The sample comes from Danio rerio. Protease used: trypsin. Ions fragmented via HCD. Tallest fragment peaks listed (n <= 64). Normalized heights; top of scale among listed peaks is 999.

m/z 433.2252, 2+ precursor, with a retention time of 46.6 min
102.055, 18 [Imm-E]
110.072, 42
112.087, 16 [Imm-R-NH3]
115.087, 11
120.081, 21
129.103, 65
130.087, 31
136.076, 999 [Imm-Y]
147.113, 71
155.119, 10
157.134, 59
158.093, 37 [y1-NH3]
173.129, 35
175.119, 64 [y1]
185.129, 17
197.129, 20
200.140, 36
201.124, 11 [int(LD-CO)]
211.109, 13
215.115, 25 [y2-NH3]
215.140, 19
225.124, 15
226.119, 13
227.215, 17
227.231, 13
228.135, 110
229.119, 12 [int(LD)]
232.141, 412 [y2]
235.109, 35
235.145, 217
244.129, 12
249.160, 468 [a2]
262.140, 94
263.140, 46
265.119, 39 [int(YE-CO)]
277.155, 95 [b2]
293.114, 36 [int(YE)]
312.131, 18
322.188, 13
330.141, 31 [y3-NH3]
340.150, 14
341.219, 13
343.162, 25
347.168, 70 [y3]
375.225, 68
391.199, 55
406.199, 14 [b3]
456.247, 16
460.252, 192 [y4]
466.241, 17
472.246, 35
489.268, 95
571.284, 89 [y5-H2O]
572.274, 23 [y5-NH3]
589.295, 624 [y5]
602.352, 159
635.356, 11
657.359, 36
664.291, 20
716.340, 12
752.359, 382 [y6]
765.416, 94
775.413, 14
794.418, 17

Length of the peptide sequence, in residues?
It has 7 residues.

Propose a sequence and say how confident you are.
LYELDGR
Chance of being right: 99%
Other possibilities: -

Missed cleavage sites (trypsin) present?
No.

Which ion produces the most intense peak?
It is Imm-Y at m/z 136.076: the immonium ion of tyrosine.

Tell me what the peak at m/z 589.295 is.
m/z 589.295 = y5; the last 5 residues (ELDGR), charge 1+.

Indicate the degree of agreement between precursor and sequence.
From the calculated m/z, 433.2243, an error of +2.0 ppm follows.